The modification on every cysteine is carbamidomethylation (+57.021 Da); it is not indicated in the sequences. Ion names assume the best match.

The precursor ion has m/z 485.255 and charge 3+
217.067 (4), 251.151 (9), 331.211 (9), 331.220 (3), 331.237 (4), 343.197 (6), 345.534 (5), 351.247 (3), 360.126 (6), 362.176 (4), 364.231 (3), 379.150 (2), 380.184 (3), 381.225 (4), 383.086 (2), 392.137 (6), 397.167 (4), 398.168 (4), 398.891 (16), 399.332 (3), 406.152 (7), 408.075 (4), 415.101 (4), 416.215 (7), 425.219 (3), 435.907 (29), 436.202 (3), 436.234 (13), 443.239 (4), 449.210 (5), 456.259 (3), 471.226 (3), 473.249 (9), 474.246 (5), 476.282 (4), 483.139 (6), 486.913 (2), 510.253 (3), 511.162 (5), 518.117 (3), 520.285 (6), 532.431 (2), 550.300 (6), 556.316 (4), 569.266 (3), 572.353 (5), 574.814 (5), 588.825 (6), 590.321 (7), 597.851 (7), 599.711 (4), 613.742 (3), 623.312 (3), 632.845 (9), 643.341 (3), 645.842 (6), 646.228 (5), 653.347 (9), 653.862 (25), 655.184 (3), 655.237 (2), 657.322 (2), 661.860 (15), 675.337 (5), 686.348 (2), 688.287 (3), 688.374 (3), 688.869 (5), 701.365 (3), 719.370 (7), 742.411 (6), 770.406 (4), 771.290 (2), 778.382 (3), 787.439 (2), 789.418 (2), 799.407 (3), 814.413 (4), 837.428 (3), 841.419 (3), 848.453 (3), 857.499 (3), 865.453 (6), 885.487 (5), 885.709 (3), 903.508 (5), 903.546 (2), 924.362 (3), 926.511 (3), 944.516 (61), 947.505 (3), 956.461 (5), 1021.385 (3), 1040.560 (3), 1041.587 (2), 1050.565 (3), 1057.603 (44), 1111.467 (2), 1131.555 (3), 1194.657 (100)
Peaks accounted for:
331.22: y2
379.15: b3-H2O
397.17: b3
398.89: y9+++
416.22: y6++
443.24: y3-NH3
510.25: b4
556.32: y4-NH3
588.83: y9-H2O++
653.35: y10-NH3++
661.86: y10++
814.41: y6-NH3
926.51: y7-H2O
944.52: y7
1040.56: y8-NH3
1057.60: y8
1194.66: y9
Peptide call: MQHILEELERR
ID confidence: 99%
Modifications: none
Calculated mass: 1452.7507 Da
Share of listed intensity explained: 42%
Backbone bonds with an ion: 6 of 10
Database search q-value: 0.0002
Taxon: Caulobacter vibrioides
Precursor neutral mass: 1452.743 Da

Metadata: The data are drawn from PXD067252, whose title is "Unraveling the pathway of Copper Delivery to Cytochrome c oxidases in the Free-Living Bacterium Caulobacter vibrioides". The sample derives from Caulobacter vibrioides NA1000. Experimental condition: strain: NA1000; material: whole cells. Enzyme: trypsin. Instrument = timsTOF Pro.